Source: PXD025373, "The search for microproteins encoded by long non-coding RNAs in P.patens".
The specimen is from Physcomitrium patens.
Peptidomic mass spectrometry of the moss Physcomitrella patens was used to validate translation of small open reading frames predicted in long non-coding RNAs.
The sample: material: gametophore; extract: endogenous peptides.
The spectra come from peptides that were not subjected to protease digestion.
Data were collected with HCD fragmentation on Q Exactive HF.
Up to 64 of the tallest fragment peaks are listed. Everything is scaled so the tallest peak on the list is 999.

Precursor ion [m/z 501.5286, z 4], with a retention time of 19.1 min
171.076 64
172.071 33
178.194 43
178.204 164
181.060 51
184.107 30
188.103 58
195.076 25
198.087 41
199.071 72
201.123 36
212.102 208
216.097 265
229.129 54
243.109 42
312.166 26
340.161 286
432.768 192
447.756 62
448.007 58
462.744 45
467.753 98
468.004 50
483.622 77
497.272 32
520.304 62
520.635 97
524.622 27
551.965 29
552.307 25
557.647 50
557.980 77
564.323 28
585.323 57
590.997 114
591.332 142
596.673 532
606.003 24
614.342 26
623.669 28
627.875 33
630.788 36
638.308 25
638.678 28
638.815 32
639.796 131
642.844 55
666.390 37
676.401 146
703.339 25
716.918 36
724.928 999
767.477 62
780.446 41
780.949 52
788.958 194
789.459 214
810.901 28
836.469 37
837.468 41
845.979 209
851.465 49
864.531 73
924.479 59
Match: TNPNQPPPRHPPTRPVVV - 90%
Chemical formula: C89H143N29O24
Taxon: Physcomitrium patens
Precursor neutral mass: 2002.085 Da
Order not shown by the fragments: T1-N2, P8-H10, P12-V18
Marked peaks: 724.928 y13^2; 596.673 y16^3; 340.161 PNQ internal; 216.097 b2; 789.459 y14^2+i; 845.979 y15^2; 212.102 NP internal; 788.958 y14^2; 432.768 y8^2; 676.401 y12^2; 483.622 y13^3; 864.531 y8; 199.071 b2-NH3; 447.756 y16^4; 767.477 y7; 188.103 a2; 448.007 y16^4+i; 585.323 PPPRH internal; 780.949 y14-NH3^2+i; 243.109 NQ internal; 837.468 y15-NH3^2; 780.446 y14-NH3^2; 198.087 b2-H2O; 627.875 y11^2; 497.272 precursor-NH3^4; 184.107 NP-CO internal; 564.323 y15^3